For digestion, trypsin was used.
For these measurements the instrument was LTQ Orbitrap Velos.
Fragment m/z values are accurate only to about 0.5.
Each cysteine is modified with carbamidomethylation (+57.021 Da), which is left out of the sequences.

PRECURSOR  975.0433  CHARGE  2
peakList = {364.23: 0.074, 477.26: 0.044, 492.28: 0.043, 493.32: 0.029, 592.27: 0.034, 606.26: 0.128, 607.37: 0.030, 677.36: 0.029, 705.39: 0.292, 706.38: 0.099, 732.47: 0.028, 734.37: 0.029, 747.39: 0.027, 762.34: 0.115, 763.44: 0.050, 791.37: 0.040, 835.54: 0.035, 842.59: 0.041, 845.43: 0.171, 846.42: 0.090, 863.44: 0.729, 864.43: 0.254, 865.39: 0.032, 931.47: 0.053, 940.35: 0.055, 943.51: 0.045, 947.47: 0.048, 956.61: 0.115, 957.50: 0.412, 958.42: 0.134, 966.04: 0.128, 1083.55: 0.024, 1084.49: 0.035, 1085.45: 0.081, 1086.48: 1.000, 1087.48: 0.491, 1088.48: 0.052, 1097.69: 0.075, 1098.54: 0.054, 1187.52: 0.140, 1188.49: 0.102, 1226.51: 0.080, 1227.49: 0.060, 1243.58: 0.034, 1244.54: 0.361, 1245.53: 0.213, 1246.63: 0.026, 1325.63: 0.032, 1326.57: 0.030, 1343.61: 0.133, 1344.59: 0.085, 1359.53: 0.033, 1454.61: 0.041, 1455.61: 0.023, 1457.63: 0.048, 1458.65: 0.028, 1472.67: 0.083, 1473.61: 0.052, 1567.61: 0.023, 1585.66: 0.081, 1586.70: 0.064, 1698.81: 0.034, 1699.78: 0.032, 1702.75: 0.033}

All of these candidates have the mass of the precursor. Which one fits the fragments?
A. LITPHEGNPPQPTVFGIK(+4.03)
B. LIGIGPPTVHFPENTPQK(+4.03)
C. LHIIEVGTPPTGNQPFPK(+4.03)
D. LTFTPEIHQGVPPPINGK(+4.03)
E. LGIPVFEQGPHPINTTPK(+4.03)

C, sequence LHIIEVGTPPTGNQPFPK(+4.03). How many b and y ions match? 1 for A, 4 for B, 17 for C, 0 for D and 1 for E.

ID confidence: firm, 99%
Annotated peaks: y10 1086.48, b8 863.44, y10 iso1 1087.48, y12 1244.54, b6 705.39, b8 iso1 864.43, y12 iso1 1245.53, b8-H2O 845.43, y11 1187.52, y13 1343.61, b5 606.26, p-H2O++ 966.04, b7 762.34, y11 iso1 1188.49, b6 iso1 706.38, b8-H2O iso1 846.42, y13 iso1 1344.59, y14 1472.67, y15 1585.66, y12-H2O 1226.51, b3 364.23, y15 iso1 1586.70, y14 iso1 1473.61, b7 iso1 763.44, b14 1457.63, b4 477.26, y4 492.28, y14-H2O 1454.61, y7 791.37, a8 835.54, y16 1698.81, y13-H2O 1325.63, y16 iso1 1699.78, b5 iso1 607.37, a6 677.36, b14 iso1 1458.65